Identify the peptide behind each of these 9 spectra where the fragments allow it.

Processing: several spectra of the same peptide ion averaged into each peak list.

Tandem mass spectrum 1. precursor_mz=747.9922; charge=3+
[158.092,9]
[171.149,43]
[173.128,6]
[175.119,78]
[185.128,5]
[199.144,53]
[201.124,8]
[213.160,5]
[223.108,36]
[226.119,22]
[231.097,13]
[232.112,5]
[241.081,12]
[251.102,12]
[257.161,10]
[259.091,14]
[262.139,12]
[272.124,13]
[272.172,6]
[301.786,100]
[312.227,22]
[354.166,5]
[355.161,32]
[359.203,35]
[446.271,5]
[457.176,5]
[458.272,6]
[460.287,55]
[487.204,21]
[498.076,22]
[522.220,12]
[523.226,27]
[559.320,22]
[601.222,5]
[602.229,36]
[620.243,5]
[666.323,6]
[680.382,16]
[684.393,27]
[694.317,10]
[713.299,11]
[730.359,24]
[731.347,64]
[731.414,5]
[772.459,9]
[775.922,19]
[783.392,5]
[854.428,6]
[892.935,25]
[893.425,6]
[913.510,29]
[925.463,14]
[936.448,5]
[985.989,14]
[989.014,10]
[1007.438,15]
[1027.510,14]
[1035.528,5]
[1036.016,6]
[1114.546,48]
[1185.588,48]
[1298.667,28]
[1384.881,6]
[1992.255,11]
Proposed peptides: {"EELCTQCNHC[Carbamidomethyl]VAACPHSAIR": "90%"}
Protein: Probable pyruvate-flavodoxin oxidoreductase (ydbK, P52647)
Organism: Escherichia coli
Explained peaks: 158.09 (y1-NH3), 175.12 (y1), 231.10 (a2), 241.08 (b2-H2O), 259.09 (b2), 354.17 (b3-H2O), 446.27 (y4), 457.18 (b4-H2O), 680.38 (y6), 783.39 (y7), 854.43 (y8), 925.46 (y9)

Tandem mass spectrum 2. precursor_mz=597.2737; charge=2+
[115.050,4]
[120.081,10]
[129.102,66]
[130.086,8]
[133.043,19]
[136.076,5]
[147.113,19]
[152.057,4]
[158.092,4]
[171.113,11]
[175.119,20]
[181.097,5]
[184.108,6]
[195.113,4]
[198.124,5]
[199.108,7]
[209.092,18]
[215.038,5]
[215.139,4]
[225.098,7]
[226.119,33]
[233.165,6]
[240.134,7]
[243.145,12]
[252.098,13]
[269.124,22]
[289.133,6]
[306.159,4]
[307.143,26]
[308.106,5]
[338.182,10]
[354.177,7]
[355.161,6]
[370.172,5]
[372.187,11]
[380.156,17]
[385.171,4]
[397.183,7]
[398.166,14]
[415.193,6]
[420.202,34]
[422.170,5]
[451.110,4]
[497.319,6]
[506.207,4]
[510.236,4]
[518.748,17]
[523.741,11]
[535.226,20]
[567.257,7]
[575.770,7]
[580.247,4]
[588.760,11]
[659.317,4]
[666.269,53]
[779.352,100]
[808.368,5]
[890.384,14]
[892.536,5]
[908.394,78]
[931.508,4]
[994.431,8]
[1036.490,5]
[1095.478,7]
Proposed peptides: {"[Carbamyl]-NKELMDNMR": "99%"}
Protein: Trigger factor (tig, P0A850)
Organism: Escherichia coli
Explained peaks: 158.09 (y1-NH3), 175.12 (y1), 269.12 (b2-NH3), 289.13 (y2-NH3), 306.16 (y2), 397.18 (b3-H2O), 398.17 (b3-NH3), 415.19 (b3), 420.20 (y3), 518.75 (y8++), 535.23 (y4), 588.76 (p-NH3++), 659.32 (b5), 666.27 (y5), 779.35 (y6), 890.38 (y7-H2O), 908.39 (y7), 1036.49 (y8)

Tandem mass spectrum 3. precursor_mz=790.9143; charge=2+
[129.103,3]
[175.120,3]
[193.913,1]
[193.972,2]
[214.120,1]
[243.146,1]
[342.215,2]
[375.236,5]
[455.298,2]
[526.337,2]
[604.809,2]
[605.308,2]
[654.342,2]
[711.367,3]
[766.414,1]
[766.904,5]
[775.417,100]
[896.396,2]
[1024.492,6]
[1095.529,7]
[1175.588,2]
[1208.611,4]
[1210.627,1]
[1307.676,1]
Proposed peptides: {"KNVLAKC[Carbamidomethyl]YGGDISR": "90%"}
Protein: Elongation factor 4 (lepA, P60785)
Organism: Escherichia coli
Explained peaks: 175.12 (y1), 243.15 (b2), 342.22 (b3), 375.24 (y3), 455.30 (b4), 526.34 (b5)

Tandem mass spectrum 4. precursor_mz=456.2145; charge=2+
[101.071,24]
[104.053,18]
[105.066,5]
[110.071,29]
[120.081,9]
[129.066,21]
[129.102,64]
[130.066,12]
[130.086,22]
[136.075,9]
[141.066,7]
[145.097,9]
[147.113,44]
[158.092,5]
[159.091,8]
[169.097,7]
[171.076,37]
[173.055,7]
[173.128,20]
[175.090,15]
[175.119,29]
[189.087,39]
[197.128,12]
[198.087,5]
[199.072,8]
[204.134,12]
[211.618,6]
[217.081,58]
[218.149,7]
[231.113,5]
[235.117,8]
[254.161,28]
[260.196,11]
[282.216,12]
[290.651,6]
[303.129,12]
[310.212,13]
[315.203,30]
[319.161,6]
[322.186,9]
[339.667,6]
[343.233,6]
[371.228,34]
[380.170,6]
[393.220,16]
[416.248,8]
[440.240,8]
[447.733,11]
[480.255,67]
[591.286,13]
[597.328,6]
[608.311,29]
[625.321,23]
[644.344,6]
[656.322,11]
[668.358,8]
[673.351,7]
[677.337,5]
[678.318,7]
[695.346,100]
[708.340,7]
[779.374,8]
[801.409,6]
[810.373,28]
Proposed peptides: {"TDSQSAFR": "99%"}
Protein: Fimbrial usher domain-containing protein YdeT (ydeT, P76137)
Organism: Escherichia coli
Explained peaks: 101.07 (Q immonium), 120.08 (F immonium), 158.09 (y1-NH3), 175.12 (y1), 189.09 (a2), 199.07 (b2-H2O), 217.08 (b2), 303.13 (SQS internal), 322.19 (y2), 339.67 (y6-NH3++), 393.22 (y3), 480.26 (y4), 591.29 (y5-NH3), 608.31 (y5), 677.34 (y6-H2O), 678.32 (y6-NH3), 695.35 (y6), 810.37 (y7)

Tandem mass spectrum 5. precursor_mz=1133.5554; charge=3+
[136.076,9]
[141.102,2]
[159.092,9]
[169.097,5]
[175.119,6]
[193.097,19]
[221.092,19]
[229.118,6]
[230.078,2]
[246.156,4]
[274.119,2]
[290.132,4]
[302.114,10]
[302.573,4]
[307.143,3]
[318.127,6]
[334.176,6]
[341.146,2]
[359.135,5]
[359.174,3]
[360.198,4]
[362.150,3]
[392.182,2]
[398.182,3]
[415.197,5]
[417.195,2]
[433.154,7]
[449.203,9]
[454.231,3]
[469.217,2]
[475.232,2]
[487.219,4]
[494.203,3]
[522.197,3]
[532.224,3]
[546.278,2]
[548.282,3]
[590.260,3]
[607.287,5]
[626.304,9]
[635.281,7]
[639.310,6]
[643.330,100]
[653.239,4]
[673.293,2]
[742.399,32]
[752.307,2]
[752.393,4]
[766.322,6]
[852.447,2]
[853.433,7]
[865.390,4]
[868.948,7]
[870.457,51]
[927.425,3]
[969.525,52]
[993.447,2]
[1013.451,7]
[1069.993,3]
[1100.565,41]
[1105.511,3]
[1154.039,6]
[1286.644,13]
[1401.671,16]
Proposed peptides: {"LKM[Oxidation]MSPM[Oxidation]SAEATVVRGYIDWMVQVPWNAR": "45%", "LKMM[Oxidation]SPM[Oxidation]SAEATVVRGYIDWMVQVPWNAR": "40%"}
Localization is not certain.
Protein: Lon protease (lon, P0A9M0)
Organism: Escherichia coli
Explained peaks under the best match: 136.08 (Y immonium), 159.09 (W immonium), 175.12 (y1), 193.10 (GY-CO internal), 221.09 (GY internal), 229.12 (ID internal), 246.16 (y2), 274.12 (DW-CO internal), 290.13 (WM-CO internal), 302.11 (DW internal), 318.13 (WM internal), 334.18 (GYI internal), 359.17 (MVQ internal), 360.20 (y3), 392.18 (YID internal), 398.18 (PWN internal), 415.20 (IDW internal), 417.20 (WMV internal), 433.15 (DWM internal), 449.20 (GYID internal), 469.22 (PWNA internal), 494.20 (KM[Oxidation]MS internal), 532.22 (DWMV internal), 546.28 (y4), 626.30 (y5-NH3), 643.33 (y5), 742.40 (y6), 853.43 (y7-NH3), 870.46 (y7), 969.53 (y8), 1100.57 (y9), 1286.64 (y10), 1401.67 (y11)

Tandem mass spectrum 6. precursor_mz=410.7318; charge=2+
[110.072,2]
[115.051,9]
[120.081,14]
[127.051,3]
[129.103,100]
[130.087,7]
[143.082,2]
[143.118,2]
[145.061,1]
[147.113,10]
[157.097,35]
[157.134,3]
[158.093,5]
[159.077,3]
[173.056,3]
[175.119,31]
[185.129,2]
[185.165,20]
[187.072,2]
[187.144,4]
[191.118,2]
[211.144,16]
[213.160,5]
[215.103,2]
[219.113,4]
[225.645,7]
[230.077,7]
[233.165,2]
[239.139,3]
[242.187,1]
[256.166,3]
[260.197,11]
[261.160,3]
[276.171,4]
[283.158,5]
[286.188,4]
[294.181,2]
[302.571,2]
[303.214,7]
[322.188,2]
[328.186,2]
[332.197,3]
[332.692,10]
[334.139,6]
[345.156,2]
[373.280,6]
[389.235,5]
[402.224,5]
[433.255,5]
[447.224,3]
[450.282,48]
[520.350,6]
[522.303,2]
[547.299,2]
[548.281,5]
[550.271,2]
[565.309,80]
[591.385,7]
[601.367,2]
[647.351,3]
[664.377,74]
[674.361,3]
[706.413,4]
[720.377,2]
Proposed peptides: {"GGDAFLLK": "90%"}
Explained peaks: 115.05 (b2), 120.08 (F immonium), 129.10 (y1-H2O), 130.09 (y1-NH3), 147.11 (y1), 230.08 (b3), 242.19 (y2-H2O), 260.20 (y2), 373.28 (y3), 520.35 (y4), 591.39 (y5), 706.41 (y6)

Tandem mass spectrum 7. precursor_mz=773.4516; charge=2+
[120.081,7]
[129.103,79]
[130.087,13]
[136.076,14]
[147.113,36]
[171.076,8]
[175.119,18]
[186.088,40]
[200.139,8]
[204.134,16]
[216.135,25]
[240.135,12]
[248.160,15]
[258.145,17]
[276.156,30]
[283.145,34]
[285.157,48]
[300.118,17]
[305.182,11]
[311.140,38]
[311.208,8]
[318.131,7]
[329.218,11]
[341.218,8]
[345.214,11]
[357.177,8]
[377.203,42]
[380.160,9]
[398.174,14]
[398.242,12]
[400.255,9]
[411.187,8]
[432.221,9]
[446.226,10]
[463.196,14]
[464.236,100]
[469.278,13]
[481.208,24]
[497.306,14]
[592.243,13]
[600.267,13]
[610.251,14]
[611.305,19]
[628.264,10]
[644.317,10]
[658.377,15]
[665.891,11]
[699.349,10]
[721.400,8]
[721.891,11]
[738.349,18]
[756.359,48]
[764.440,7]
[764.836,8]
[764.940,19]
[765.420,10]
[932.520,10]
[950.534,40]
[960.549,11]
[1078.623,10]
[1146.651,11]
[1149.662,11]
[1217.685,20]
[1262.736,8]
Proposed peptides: {"SKIASVQNTQKITK": "90%"}
Protein: ATP synthase gamma chain (atpG, P0ABA6)
Organism: Escherichia coli
Explained peaks: 129.10 (y1-H2O), 130.09 (y1-NH3), 147.11 (y1), 216.14 (b2), 248.16 (y2), 311.21 (b3-H2O), 329.22 (b3), 400.26 (b4), 469.28 (b5-H2O), 665.89 (y12++), 764.44 (p-H2O++), 764.94 (p-NH3++), 960.55 (y8), 1146.65 (y10), 1217.69 (y11)

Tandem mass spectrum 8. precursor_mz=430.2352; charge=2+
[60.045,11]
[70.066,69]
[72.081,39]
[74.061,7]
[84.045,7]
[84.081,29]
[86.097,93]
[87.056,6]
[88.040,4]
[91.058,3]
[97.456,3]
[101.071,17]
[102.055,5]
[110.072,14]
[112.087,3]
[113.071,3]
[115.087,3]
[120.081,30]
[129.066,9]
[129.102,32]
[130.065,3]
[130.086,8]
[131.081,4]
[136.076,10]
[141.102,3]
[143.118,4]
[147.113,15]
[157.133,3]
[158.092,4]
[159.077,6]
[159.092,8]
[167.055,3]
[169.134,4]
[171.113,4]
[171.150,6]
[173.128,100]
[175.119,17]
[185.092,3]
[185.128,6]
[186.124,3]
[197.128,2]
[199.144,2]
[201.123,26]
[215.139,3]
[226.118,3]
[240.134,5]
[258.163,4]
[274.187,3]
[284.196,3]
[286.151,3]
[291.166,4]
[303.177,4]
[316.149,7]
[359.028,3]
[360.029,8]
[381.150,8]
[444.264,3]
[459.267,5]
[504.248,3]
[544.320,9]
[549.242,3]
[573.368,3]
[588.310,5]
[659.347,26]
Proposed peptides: {"SLDIQQR": "95%"}
Protein: Probable zinc protease PqqL (pqqL, P31828)
Organism: Escherichia coli
Explained peaks: 60.05 (a1), 84.05 (Q-NH3 immonium), 86.10 (L/I immonium), 88.04 (D immonium), 101.07 (Q immonium), 112.09 (R-NH3 immonium), 158.09 (y1-NH3), 173.13 (a2), 175.12 (y1), 201.12 (b2), 286.15 (y2-NH3), 303.18 (y2), 316.15 (b3), 544.32 (y4), 659.35 (y5)

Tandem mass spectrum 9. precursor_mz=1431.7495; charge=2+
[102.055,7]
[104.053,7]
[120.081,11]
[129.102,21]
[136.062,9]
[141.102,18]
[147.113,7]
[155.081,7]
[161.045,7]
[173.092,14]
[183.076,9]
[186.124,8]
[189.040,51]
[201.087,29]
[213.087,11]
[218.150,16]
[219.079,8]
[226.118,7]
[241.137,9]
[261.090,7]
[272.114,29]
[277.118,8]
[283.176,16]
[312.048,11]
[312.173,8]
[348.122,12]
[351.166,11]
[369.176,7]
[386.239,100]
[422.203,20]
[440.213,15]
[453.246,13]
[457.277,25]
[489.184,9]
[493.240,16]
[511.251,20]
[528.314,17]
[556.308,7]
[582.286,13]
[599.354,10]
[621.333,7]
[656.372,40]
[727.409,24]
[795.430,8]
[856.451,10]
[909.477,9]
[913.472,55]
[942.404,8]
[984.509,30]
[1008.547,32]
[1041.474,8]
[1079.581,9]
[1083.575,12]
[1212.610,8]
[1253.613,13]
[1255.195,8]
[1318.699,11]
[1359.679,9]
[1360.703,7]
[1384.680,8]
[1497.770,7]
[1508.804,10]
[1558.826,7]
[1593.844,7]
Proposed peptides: {"VTVGDKVSTGSLIM[Oxidation]VFEVAGEAGAAAPAAK": "99%"}
Explained peaks: 102.06 (E immonium), 104.05 (M immonium), 120.08 (F immonium), 129.10 (y1-H2O), 147.11 (y1), 173.09 (EA-CO internal), 183.08 (EA-H2O internal), 201.09 (EA internal), 218.15 (y2), 277.12 (FE internal), 386.24 (y4), 457.28 (y5), 528.31 (y6), 599.35 (y7), 656.37 (y8), 727.41 (y9), 856.45 (y10), 913.47 (y11), 984.51 (y12), 1083.58 (y13), 1212.61 (y14), 1359.68 (y15), 1360.70 (y15 iso1)

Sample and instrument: The sample was taken from Escherichia coli. The data were collected using HCD fragmentation.